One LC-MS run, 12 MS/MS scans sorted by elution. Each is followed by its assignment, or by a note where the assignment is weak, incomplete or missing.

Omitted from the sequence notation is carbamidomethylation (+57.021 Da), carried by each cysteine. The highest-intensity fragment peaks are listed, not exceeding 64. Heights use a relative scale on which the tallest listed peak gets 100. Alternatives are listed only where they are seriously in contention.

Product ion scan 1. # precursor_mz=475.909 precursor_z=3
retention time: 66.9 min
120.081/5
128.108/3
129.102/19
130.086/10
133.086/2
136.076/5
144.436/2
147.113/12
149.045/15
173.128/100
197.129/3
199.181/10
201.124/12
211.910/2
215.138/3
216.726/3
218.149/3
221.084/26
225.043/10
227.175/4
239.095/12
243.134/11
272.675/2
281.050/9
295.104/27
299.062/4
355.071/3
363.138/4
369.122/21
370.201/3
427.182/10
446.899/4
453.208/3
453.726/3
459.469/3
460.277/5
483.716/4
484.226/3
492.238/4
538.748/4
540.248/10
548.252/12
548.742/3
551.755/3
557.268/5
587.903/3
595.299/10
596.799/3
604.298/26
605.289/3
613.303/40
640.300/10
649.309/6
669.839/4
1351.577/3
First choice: SLLEEDKIELAK + a calcium ion in place of two protons (+37.947 Da) (site open)
Assignment confidence: 90%
Next best: -
Annotation:
120.081/5 = unknown
128.108/3 = unknown
129.102/19 = y1-H2O
130.086/10 = y1-NH3
133.086/2 = unknown
136.076/5 = unknown
144.436/2 = unknown
147.113/12 = y1
149.045/15 = unknown
173.128/100 = a2
197.129/3 = unknown
199.181/10 = LL-CO internal
201.124/12 = b2
211.910/2 = unknown
215.138/3 = LE-CO internal
216.726/3 = unknown
218.149/3 = y2
221.084/26 = unknown
225.043/10 = unknown
227.175/4 = LL internal
239.095/12 = unknown
243.134/11 = LE internal
272.675/2 = unknown
281.050/9 = unknown
295.104/27 = unknown
299.062/4 = unknown
355.071/3 = unknown
363.138/4 = unknown
369.122/21 = unknown
370.201/3 = unknown
427.182/10 = b7 2+
446.899/4 = y11 3+
453.208/3 = unknown
453.726/3 = unknown
459.469/3 = unknown
460.277/5 = y4
483.716/4 = unknown
484.226/3 = unknown
492.238/4 = y8 2+
538.748/4 = unknown
540.248/10 = unknown
548.252/12 = b9 2+
548.742/3 = unknown
551.755/3 = unknown
557.268/5 = unknown
587.903/3 = unknown
595.299/10 = unknown
596.799/3 = unknown
604.298/26 = y10-H2O 2+
605.289/3 = unknown
613.303/40 = y10 2+
640.300/10 = b11 2+
649.309/6 = unknown
669.839/4 = y11 2+
1351.577/3 = unknown

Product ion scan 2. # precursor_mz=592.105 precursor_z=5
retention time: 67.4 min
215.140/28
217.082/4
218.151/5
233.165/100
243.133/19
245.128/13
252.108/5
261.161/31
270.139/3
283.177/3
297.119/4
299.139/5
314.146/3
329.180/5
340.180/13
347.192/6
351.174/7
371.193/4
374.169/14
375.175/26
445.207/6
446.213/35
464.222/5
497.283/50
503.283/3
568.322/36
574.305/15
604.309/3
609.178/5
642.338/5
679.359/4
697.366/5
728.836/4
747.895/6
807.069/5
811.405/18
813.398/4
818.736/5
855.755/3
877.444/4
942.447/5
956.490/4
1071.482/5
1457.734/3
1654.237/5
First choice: FIIEQGQEIGKDGKVEIEMNEAGGHVK with an M+1 precursor
Assignment confidence: 90%
Next best: -
Annotation:
215.140/28 = IE-CO internal
217.082/4 = unknown
218.151/5 = unknown
233.165/100 = a2
243.133/19 = IE internal
245.128/13 = unknown
252.108/5 = GGH internal
261.161/31 = b2
270.139/3 = unknown
283.177/3 = unknown
297.119/4 = unknown
299.139/5 = unknown
314.146/3 = QGQ internal
329.180/5 = unknown
340.180/13 = y7-H2O 2+
347.192/6 = unknown
351.174/7 = unknown
371.193/4 = IEQ internal
374.169/14 = unknown
375.175/26 = unknown
445.207/6 = unknown
446.213/35 = unknown
464.222/5 = unknown
497.283/50 = y5
503.283/3 = b4
568.322/36 = y6
574.305/15 = unknown
604.309/3 = unknown
609.178/5 = unknown
642.338/5 = unknown
679.359/4 = y7-H2O
697.366/5 = y7
728.836/4 = unknown
747.895/6 = unknown
807.069/5 = unknown
811.405/18 = y8
813.398/4 = unknown
818.736/5 = unknown
855.755/3 = unknown
877.444/4 = b16-H2O 2+
942.447/5 = y9
956.490/4 = unknown
1071.482/5 = y10
1457.734/3 = unknown
1654.237/5 = unknown

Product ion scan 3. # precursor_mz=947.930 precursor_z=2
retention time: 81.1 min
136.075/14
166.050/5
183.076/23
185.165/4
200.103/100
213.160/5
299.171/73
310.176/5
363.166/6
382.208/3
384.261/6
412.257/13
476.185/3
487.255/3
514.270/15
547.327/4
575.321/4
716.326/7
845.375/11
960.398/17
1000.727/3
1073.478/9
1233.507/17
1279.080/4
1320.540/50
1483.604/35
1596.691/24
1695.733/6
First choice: AQVLYSCIDESN[Deamidated]GFYK
Assignment confidence: 98%
Next best: -
Annotation:
136.075/14 = Imm-Y
166.050/5 = unknown
183.076/23 = b2-NH3
185.165/4 = VL-CO internal
200.103/100 = b2
213.160/5 = VL internal
299.171/73 = b3
310.176/5 = y2
363.166/6 = unknown
382.208/3 = unknown
384.261/6 = a4
412.257/13 = b4
476.185/3 = unknown
487.255/3 = unknown
514.270/15 = y4
547.327/4 = a5
575.321/4 = b5
716.326/7 = y6
845.375/11 = y7
960.398/17 = y8
1000.727/3 = unknown
1073.478/9 = y9
1233.507/17 = y10
1279.080/4 = unknown
1320.540/50 = y11
1483.604/35 = y12
1596.691/24 = y13
1695.733/6 = unknown

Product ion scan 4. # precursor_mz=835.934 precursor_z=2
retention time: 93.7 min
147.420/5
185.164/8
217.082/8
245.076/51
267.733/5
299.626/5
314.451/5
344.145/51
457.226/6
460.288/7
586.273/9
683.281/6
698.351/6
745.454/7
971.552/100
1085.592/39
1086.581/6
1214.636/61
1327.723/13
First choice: N[Deamidated]EVIENPETIATAIR
Assignment confidence: 95%
Next best: -
Annotation:
147.420/5 = unknown
185.164/8 = unknown
217.082/8 = a2
245.076/51 = b2
267.733/5 = unknown
299.626/5 = unknown
314.451/5 = unknown
344.145/51 = b3
457.226/6 = b4
460.288/7 = y4
586.273/9 = b5
683.281/6 = b6-NH3
698.351/6 = unknown
745.454/7 = y7
971.552/100 = y9
1085.592/39 = y10
1086.581/6 = unknown
1214.636/61 = y11
1327.723/13 = y12

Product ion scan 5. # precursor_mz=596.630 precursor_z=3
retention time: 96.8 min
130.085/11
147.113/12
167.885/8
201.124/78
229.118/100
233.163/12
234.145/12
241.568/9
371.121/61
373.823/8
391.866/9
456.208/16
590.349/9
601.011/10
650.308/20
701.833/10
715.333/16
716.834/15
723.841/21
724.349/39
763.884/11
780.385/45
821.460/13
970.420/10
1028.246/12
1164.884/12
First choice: VEIFSAGEIVDVTGVSK, carrying a calcium ion in place of two protons (+37.947 Da) at an undetermined site
Assignment confidence: 40%
Next best: -
Annotation:
130.085/11 = y1-NH3
147.113/12 = y1
167.885/8 = unknown
201.124/78 = a2
229.118/100 = b2
233.163/12 = unknown
234.145/12 = y2
241.568/9 = unknown
371.121/61 = unknown
373.823/8 = unknown
391.866/9 = unknown
456.208/16 = unknown
590.349/9 = y6
601.011/10 = unknown
650.308/20 = y13 2+
701.833/10 = unknown
715.333/16 = y14-NH3 2+
716.834/15 = unknown
723.841/21 = y14 2+
724.349/39 = unknown
763.884/11 = unknown
780.385/45 = y15 2+
821.460/13 = unknown
970.420/10 = unknown
1028.246/12 = unknown
1164.884/12 = unknown

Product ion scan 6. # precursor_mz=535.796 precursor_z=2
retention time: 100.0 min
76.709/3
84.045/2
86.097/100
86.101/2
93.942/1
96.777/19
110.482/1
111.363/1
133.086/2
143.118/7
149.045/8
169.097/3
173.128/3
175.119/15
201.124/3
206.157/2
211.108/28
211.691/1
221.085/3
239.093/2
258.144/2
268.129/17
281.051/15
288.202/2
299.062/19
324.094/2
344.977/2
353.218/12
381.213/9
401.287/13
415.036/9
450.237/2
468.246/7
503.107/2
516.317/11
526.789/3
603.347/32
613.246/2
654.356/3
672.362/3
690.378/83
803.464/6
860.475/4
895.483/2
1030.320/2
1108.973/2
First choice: LN[Ammonia-loss]GLSSDLIR
Assignment confidence: 75%
Next best: -
Annotation:
76.709/3 = unknown
84.045/2 = unknown
86.097/100 = Imm-L/I
86.101/2 = unknown
93.942/1 = unknown
96.777/19 = unknown
110.482/1 = unknown
111.363/1 = unknown
133.086/2 = unknown
143.118/7 = unknown
149.045/8 = unknown
169.097/3 = unknown
173.128/3 = LS-CO internal
175.119/15 = y1
201.124/3 = LS internal
206.157/2 = unknown
211.108/28 = b2
211.691/1 = unknown
221.085/3 = unknown
239.093/2 = unknown
258.144/2 = GLS internal
268.129/17 = b3
281.051/15 = unknown
288.202/2 = y2
299.062/19 = unknown
324.094/2 = unknown
344.977/2 = unknown
353.218/12 = a4
381.213/9 = b4
401.287/13 = y3
415.036/9 = unknown
450.237/2 = b5-H2O
468.246/7 = b5
503.107/2 = unknown
516.317/11 = y4
526.789/3 = parent-H2O 2+
603.347/32 = y5
613.246/2 = unknown
654.356/3 = unknown
672.362/3 = y6-H2O
690.378/83 = y6
803.464/6 = y7
860.475/4 = y8
895.483/2 = unknown
1030.320/2 = unknown
1108.973/2 = unknown

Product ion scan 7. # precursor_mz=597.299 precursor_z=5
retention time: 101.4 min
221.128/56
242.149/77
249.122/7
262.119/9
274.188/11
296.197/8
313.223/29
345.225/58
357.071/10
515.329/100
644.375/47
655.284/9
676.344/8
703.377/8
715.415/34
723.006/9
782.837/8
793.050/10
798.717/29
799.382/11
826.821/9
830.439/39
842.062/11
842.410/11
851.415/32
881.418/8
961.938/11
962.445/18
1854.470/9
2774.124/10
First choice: AGLVTFNLDDVHPHDVATVLDAEGIAVR with a calcium ion in place of two protons (+37.947 Da); the site is not settled
Assignment confidence: 40%
Next best: -
Annotation:
221.128/56 = TF-CO internal
242.149/77 = b3
249.122/7 = TF internal
262.119/9 = FN internal
274.188/11 = y2
296.197/8 = unknown
313.223/29 = unknown
345.225/58 = y3
357.071/10 = unknown
515.329/100 = y5
644.375/47 = y6
655.284/9 = unknown
676.344/8 = unknown
703.377/8 = b7
715.415/34 = y7
723.006/9 = y20 3+
782.837/8 = unknown
793.050/10 = unknown
798.717/29 = y22 3+
799.382/11 = unknown
826.821/9 = unknown
830.439/39 = y8
842.062/11 = unknown
842.410/11 = unknown
851.415/32 = unknown
881.418/8 = y24 3+
961.938/11 = b18-H2O 2+
962.445/18 = b18-NH3 2+
1854.470/9 = unknown
2774.124/10 = unknown

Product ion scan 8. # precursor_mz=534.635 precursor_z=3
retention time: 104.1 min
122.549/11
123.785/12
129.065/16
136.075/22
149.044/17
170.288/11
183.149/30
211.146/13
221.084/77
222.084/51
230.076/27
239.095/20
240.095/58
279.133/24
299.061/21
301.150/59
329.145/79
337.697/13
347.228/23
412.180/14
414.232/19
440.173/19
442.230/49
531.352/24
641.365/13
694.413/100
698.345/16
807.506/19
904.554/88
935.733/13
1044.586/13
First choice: N[Deamidated]GGVLQQPLYALTVK
Assignment confidence: 95%
Next best: -
Annotation:
122.549/11 = unknown
123.785/12 = unknown
129.065/16 = unknown
136.075/22 = Imm-Y
149.044/17 = unknown
170.288/11 = unknown
183.149/30 = PL-CO internal
211.146/13 = PL internal
221.084/77 = unknown
222.084/51 = unknown
230.076/27 = b3
239.095/20 = unknown
240.095/58 = unknown
279.133/24 = unknown
299.061/21 = unknown
301.150/59 = a4
329.145/79 = b4
337.697/13 = unknown
347.228/23 = y3
412.180/14 = unknown
414.232/19 = a5
440.173/19 = unknown
442.230/49 = b5
531.352/24 = y5
641.365/13 = unknown
694.413/100 = y6
698.345/16 = b7
807.506/19 = y7
904.554/88 = y8
935.733/13 = unknown
1044.586/13 = unknown

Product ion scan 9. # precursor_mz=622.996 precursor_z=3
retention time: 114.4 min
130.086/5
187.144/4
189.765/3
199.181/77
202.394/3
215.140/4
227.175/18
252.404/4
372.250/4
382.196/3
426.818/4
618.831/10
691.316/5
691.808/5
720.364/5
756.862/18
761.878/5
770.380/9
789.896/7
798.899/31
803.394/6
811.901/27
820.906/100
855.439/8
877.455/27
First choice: IITTSDEILQELVNLK + a calcium ion in place of two protons (+37.947 Da) (site open)
Assignment confidence: 30%
Next best: -
Annotation:
130.086/5 = y1-NH3
187.144/4 = IT-CO internal
189.765/3 = unknown
199.181/77 = a2
202.394/3 = unknown
215.140/4 = IT internal
227.175/18 = b2
252.404/4 = unknown
372.250/4 = unknown
382.196/3 = unknown
426.818/4 = unknown
618.831/10 = y10 2+
691.316/5 = unknown
691.808/5 = unknown
720.364/5 = unknown
756.862/18 = unknown
761.878/5 = y13-NH3 2+
770.380/9 = y13 2+
789.896/7 = unknown
798.899/31 = unknown
803.394/6 = unknown
811.901/27 = y14-H2O 2+
820.906/100 = y14 2+
855.439/8 = unknown
877.455/27 = y15 2+

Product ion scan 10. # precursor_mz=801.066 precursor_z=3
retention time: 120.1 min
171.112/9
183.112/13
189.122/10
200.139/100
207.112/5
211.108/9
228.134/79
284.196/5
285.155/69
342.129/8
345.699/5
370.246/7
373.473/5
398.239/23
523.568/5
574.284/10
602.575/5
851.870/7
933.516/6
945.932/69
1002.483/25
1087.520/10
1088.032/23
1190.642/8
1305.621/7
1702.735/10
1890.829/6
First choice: no confident match

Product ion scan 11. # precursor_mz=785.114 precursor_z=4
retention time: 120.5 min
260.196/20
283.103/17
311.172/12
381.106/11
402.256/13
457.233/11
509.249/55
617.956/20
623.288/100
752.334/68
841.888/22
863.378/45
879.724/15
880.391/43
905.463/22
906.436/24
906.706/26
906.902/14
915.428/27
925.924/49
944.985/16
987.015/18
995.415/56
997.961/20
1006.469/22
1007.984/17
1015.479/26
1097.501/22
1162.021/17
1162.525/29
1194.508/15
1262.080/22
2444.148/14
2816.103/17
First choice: GNQDSISLETIEPFLFLSIDQENGNYR + a calcium ion in place of two protons (+37.947 Da) (site open)
Assignment confidence: 40%
Next best: -
Annotation:
260.196/20 = unknown
283.103/17 = b3-NH3
311.172/12 = unknown
381.106/11 = unknown
402.256/13 = unknown
457.233/11 = unknown
509.249/55 = y4
617.956/20 = unknown
623.288/100 = y5
752.334/68 = y6
841.888/22 = unknown
863.378/45 = y7-NH3
879.724/15 = unknown
880.391/43 = y7
905.463/22 = unknown
906.436/24 = unknown
906.706/26 = unknown
906.902/14 = unknown
915.428/27 = unknown
925.924/49 = unknown
944.985/16 = unknown
987.015/18 = unknown
995.415/56 = y8
997.961/20 = unknown
1006.469/22 = unknown
1007.984/17 = unknown
1015.479/26 = unknown
1097.501/22 = y18 2+
1162.021/17 = y19 2+
1162.525/29 = y19 2+ iso1
1194.508/15 = unknown
1262.080/22 = y21 2+
2444.148/14 = unknown
2816.103/17 = unknown

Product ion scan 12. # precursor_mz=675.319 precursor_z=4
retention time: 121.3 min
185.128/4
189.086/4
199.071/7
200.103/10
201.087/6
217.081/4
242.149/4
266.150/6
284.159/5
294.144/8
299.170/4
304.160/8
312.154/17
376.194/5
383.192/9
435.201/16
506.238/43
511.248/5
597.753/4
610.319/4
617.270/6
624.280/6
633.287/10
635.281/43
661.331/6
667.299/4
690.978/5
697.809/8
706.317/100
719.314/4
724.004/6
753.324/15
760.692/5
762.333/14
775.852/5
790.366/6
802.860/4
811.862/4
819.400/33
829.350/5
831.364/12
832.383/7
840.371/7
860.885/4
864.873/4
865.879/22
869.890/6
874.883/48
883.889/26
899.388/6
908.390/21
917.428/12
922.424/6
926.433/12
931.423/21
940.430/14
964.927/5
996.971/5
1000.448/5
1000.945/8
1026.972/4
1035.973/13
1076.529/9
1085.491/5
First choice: ESIAQVAAISAADEEVGSLIAEAMER plus a calcium ion in place of two protons (+37.947 Da), site not determined
Assignment confidence: 90%
Next best: -
Annotation:
185.128/4 = IA internal
189.086/4 = a2
199.071/7 = b2-H2O
200.103/10 = AQ internal
201.087/6 = AE internal
217.081/4 = b2
242.149/4 = VAA internal
266.150/6 = unknown
284.159/5 = unknown
294.144/8 = unknown
299.170/4 = AQV internal
304.160/8 = y2
312.154/17 = b3-H2O
376.194/5 = unknown
383.192/9 = b4-H2O
435.201/16 = y3
506.238/43 = y4
511.248/5 = b5-H2O
597.753/4 = unknown
610.319/4 = b6-H2O
617.270/6 = y5-H2O
624.280/6 = unknown
633.287/10 = unknown
635.281/43 = y5
661.331/6 = unknown
667.299/4 = unknown
690.978/5 = unknown
697.809/8 = unknown
706.317/100 = y6
719.314/4 = unknown
724.004/6 = unknown
753.324/15 = unknown
760.692/5 = unknown
762.333/14 = unknown
775.852/5 = unknown
790.366/6 = unknown
802.860/4 = unknown
811.862/4 = unknown
819.400/33 = y7
829.350/5 = y15 2+
831.364/12 = unknown
832.383/7 = unknown
840.371/7 = unknown
860.885/4 = unknown
864.873/4 = y16 2+
865.879/22 = unknown
869.890/6 = unknown
874.883/48 = unknown
883.889/26 = unknown
899.388/6 = y17-H2O 2+
908.390/21 = y17 2+
917.428/12 = unknown
922.424/6 = unknown
926.433/12 = unknown
931.423/21 = unknown
940.430/14 = unknown
964.927/5 = y18 2+
996.971/5 = unknown
1000.448/5 = y19 2+
1000.945/8 = y19 2+ iso1
1026.972/4 = unknown
1035.973/13 = y20 2+
1076.529/9 = y10
1085.491/5 = unknown

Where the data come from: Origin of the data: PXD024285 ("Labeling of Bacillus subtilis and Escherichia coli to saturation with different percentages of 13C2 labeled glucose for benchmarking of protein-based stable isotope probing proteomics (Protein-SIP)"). Organisms in this study: Escherichia coli and Bacillus subtilis subsp. subtilis 6051-HGW. Conditions of this sample: strain: ATCC 6051; material: cells; medium: Bacillus minimal medium with glucose; treatment: glucose-2-13C labeling; dose: 0% 13C2 glucose (natural abundance). Enzyme used for proteolysis: trypsin. Mass spectrometer: Q Exactive Plus. Fragmentation method: HCD.